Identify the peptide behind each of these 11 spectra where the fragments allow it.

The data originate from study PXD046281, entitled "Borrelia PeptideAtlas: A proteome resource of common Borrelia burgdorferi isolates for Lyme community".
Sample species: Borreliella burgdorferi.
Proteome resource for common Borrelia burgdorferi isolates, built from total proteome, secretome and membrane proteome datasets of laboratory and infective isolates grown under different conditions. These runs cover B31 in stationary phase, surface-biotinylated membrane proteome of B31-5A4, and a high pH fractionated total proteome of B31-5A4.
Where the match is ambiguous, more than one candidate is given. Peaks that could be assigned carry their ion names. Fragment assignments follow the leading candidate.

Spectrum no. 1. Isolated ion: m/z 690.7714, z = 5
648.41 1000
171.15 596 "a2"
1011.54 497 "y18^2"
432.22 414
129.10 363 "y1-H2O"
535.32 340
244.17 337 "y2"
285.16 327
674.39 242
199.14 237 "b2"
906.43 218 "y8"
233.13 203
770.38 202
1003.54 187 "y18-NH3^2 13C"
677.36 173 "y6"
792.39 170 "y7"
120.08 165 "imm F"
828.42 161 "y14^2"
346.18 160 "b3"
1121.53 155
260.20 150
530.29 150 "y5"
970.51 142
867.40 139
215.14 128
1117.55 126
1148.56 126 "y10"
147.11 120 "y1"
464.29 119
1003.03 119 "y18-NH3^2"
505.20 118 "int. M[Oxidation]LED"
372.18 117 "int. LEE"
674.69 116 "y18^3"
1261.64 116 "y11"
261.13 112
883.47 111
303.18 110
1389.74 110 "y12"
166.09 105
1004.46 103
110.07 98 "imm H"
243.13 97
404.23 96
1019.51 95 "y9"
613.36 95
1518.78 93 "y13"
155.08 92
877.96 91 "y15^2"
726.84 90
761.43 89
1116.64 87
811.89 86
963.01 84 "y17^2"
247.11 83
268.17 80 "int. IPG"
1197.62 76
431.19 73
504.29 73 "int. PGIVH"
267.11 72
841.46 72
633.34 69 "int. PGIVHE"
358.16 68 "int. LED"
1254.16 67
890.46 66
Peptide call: VVM[Oxidation]LEDIKLEEIPGIVHEKIEINDFTNAPK - 0.99
Explained intensity: 48%
Observed mass: 3448.821 Da

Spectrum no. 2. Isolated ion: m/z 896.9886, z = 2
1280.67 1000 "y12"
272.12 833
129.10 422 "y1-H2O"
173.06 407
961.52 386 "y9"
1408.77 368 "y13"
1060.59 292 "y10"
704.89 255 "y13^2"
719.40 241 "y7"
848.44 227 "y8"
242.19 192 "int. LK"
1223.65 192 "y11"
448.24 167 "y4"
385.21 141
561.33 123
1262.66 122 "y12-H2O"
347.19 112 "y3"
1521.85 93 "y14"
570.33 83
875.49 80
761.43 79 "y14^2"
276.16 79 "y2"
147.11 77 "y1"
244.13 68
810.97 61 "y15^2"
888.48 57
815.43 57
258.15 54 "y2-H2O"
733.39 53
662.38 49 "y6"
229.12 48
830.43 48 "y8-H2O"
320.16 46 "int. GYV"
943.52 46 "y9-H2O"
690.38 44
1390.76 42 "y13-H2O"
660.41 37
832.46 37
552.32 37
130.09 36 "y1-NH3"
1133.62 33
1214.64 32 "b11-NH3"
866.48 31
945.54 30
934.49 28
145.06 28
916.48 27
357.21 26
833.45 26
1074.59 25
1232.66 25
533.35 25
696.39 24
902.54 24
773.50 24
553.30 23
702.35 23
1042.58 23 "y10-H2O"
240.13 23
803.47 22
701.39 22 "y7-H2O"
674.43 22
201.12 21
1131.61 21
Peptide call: [Acetyl]-EVLKGYVLEGTLTAEK isolated at M+1 - 0.99
Explained intensity: 64%
Observed mass: 1791.963 Da (M+1 peak)

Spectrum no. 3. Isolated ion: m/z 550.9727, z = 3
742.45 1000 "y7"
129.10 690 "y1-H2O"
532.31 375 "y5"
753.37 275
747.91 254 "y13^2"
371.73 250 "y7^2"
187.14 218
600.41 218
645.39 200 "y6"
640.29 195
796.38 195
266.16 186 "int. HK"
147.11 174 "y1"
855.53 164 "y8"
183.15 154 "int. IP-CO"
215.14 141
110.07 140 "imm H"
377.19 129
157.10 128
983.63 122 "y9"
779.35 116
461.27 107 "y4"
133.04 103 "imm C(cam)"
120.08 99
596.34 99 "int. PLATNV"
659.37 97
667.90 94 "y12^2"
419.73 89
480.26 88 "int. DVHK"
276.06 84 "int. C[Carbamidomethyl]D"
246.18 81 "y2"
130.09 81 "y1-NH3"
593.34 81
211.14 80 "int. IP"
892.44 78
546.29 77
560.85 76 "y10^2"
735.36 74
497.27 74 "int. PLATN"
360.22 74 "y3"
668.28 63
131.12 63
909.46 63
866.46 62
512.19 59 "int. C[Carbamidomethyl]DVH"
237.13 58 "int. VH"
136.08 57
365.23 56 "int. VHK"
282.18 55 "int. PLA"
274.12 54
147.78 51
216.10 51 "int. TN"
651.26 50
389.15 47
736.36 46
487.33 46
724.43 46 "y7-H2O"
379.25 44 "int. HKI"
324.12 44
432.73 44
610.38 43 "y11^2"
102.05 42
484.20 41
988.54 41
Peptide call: [Acetyl]-LC[Carbamidomethyl]DVHKIPLATNVK isolated at M+1 - 0.99
Explained intensity: 63%
Observed mass: 1649.896 Da (M+1 peak)

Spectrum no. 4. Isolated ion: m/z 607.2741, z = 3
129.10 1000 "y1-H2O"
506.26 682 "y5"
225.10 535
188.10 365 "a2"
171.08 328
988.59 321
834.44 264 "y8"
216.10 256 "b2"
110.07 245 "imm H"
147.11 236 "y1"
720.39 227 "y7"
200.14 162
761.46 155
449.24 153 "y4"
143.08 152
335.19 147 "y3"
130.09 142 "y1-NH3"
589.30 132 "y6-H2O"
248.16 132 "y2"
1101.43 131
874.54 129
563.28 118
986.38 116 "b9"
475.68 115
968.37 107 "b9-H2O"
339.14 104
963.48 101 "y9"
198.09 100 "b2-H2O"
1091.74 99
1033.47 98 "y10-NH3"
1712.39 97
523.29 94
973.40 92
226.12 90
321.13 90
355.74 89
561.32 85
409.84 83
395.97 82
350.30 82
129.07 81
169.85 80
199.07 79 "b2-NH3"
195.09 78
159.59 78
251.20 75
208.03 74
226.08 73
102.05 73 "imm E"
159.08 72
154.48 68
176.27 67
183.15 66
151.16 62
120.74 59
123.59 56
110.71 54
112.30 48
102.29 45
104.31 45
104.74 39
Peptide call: NTSN[Deamidated]HTNSENLTGNSTK - 0.50 or NTSNHTN[Deamidated]SENLTGNSTK - 0.45
These differ only in where the modification sits.
Observed mass: 1818.800 Da

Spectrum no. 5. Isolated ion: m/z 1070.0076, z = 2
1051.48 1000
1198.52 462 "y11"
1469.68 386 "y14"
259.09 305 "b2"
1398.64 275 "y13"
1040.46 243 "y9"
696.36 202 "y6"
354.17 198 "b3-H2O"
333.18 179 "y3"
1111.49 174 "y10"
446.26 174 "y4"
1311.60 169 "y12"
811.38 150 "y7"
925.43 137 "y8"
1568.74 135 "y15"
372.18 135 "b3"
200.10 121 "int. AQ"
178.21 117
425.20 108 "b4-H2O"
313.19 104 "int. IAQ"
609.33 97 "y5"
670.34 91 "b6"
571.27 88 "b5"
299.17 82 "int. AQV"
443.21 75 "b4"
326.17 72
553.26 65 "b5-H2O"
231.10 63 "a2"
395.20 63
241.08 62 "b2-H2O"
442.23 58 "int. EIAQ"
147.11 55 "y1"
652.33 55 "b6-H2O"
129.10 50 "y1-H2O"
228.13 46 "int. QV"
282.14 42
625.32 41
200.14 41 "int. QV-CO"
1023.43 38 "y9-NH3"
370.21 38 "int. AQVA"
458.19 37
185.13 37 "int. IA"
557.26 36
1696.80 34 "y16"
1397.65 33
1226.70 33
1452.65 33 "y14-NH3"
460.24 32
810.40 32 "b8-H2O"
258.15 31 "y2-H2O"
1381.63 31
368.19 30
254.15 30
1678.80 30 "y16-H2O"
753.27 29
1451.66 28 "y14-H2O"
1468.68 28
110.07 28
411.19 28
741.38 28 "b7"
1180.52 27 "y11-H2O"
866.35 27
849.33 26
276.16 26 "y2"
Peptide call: EEIAQVASISAN[Deamidated]NDSYIGEK - 0.90 or EEIAQVASISANN[Deamidated]DSYIGEK - 0.10
These differ only in where the modification sits.
Explained intensity: 74%
Observed mass: 2138.001 Da

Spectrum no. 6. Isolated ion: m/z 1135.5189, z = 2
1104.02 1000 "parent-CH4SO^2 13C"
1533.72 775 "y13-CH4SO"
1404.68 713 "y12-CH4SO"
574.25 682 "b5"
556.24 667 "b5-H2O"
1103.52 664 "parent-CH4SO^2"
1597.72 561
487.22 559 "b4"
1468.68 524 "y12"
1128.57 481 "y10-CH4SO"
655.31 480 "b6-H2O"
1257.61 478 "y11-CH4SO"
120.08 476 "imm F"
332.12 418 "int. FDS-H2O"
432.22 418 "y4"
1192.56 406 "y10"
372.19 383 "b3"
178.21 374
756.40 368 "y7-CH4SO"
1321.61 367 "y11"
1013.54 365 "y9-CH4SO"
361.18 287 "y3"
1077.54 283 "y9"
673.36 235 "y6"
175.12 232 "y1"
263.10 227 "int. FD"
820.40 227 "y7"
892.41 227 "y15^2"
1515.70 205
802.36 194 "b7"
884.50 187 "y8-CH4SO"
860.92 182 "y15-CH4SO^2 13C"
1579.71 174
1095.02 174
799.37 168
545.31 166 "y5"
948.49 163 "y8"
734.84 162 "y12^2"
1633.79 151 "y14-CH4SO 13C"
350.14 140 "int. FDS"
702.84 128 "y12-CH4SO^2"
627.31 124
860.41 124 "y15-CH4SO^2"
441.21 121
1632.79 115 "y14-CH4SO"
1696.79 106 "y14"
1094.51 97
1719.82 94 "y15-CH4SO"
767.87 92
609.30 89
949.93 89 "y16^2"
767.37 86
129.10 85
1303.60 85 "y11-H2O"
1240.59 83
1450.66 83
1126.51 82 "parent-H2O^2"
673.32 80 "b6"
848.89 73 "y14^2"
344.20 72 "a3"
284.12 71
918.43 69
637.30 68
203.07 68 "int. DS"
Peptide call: [Gln->pyro-Glu]-QLFDSVEFEDEKM[Oxidation]QLAGER - 0.99
Explained intensity: 84%
Observed mass: 2269.023 Da

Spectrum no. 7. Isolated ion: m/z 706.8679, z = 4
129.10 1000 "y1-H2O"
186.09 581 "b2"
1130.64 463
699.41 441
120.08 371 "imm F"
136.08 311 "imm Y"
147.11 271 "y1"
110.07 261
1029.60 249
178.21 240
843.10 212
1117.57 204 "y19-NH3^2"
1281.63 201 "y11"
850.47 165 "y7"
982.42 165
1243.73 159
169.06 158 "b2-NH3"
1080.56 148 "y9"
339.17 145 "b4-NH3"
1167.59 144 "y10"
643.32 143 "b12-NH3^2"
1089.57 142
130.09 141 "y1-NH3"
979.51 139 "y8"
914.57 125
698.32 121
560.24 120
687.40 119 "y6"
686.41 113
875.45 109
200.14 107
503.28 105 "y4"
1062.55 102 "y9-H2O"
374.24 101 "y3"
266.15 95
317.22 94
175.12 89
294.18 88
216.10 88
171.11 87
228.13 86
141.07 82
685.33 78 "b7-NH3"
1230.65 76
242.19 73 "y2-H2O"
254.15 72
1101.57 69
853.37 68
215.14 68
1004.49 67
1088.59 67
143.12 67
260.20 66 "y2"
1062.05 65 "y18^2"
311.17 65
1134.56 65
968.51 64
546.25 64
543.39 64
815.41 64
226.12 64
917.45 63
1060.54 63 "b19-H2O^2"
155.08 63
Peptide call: ANLGAFQN[Deamidated]RLESIKNSTEYAIENLK - 0.90
Explained intensity: 50%
Observed mass: 2823.442 Da

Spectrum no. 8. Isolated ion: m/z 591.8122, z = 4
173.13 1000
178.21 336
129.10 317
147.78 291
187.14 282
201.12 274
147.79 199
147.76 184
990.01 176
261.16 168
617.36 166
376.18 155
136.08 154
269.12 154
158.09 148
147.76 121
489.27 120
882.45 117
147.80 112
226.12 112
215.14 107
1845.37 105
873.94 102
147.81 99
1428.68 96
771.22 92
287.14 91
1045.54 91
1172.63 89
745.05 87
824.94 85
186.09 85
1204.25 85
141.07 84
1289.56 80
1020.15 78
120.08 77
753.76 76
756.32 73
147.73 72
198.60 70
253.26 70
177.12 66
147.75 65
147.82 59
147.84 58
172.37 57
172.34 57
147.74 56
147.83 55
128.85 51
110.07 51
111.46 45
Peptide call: unidentified
Observed mass: 2363.220 Da

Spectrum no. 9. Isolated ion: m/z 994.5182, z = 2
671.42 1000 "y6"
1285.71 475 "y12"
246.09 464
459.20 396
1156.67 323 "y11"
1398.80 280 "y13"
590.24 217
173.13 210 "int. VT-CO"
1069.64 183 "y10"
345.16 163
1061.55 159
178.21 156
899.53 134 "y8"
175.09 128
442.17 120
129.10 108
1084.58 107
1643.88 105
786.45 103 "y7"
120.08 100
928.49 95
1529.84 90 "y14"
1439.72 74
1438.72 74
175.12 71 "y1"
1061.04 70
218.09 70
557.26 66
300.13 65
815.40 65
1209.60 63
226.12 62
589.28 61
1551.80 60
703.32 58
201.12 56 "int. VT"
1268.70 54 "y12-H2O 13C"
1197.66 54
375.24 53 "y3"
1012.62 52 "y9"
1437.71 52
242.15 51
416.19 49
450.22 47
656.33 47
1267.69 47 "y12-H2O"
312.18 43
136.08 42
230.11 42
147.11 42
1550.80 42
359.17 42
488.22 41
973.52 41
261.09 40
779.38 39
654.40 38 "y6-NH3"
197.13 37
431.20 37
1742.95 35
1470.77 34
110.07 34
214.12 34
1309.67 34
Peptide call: [Acetyl]-W[Oxidation]VN[Deamidated]MIESGIIDPAKVTR - 0.90
Explained intensity: 44%
Observed mass: 1987.022 Da

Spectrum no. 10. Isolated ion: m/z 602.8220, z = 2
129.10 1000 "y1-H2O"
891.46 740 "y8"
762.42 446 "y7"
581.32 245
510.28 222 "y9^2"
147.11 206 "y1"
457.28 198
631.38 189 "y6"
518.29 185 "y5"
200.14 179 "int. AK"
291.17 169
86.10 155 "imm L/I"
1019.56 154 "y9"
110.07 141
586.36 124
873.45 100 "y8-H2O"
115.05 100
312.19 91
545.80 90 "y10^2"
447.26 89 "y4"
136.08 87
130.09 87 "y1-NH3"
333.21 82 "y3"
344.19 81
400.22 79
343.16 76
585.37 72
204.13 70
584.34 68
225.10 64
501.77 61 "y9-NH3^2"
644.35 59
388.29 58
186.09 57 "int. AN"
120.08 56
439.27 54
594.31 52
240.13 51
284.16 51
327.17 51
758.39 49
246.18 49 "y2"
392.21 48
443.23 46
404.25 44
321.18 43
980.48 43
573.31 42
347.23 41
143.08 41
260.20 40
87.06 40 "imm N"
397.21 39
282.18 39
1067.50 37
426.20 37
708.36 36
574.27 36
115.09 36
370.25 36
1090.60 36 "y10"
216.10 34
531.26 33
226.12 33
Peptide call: [Acetyl]-AAKEMLANSVK isolated at M+1 - 0.90
Explained intensity: 59%
Organism: Borreliella burgdorferi
Observed mass: 1203.629 Da (M+1 peak)

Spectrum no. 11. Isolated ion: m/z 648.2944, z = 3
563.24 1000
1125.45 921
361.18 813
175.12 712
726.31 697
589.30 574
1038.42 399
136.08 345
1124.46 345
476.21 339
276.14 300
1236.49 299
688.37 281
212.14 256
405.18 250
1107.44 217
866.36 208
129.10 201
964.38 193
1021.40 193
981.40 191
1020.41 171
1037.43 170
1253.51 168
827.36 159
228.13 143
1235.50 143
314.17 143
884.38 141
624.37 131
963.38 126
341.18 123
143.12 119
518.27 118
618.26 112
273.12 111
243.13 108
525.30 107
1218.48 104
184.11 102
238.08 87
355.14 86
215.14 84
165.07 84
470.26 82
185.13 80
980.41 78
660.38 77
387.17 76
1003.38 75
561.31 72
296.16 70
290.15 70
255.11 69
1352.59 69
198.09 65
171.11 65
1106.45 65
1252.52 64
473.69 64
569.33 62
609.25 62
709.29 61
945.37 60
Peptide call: not identified
Observed mass: 1941.861 Da